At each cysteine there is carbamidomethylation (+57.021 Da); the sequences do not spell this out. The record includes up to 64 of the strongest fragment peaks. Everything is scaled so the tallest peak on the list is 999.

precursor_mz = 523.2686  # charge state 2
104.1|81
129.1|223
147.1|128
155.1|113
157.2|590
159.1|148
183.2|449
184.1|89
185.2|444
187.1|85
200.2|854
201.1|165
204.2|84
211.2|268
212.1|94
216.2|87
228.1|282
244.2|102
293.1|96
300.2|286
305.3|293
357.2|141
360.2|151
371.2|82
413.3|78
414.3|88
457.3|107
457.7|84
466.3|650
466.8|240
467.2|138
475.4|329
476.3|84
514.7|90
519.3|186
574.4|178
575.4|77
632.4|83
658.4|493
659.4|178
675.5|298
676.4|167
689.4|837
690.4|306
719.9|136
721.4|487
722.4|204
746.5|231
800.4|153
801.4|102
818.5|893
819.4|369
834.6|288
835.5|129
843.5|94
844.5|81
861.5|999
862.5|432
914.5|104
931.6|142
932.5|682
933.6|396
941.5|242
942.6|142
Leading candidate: NLEGLENTR
Assignment confidence: 0.99
Modifications: none; Elemental formula: C42H72N14O17; Theoretical neutral mass: 1044.5200 Da; Intensity explained: 37%; Backbone bonds with an ion: 5 of 8; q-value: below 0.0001; Organism: Nitrosopumilus maritimus; Residues whose order the peaks leave open: E6-R9
Ion assignments: 519.3: y4, 632.4: y5, 689.4: y6, 818.5: y7, 931.6: y8, 466.3: y8++, 228.1: b2, 357.2: b3, 414.3: b4, 157.2: y1-H2O, 800.4: y7-H2O, 914.5: y8-NH3, 211.2: b2-NH3, 200.2: a2, 690.4: y6 isotope, 801.4: y7-H2O isotope, 819.4: y7 isotope

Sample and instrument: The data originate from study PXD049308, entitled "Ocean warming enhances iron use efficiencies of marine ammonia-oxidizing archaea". The analysed material came from Nitrosopumilus maritimus SCM1. Mid-exponential cells; proteins extracted by modified bead-beating method, trypsin digested; LC-MS/MS on Dionex nanoLC coupled to Thermo Orbitrap Fusion. Sample conditions: strain: SCM1; material: whole cells; medium: trace metal clean medium with 1 mM ammonia. Digestion of the proteins employed trypsin. Instrument | Orbitrap Fusion. Expect fragment mass errors of up to 0.5 m/z.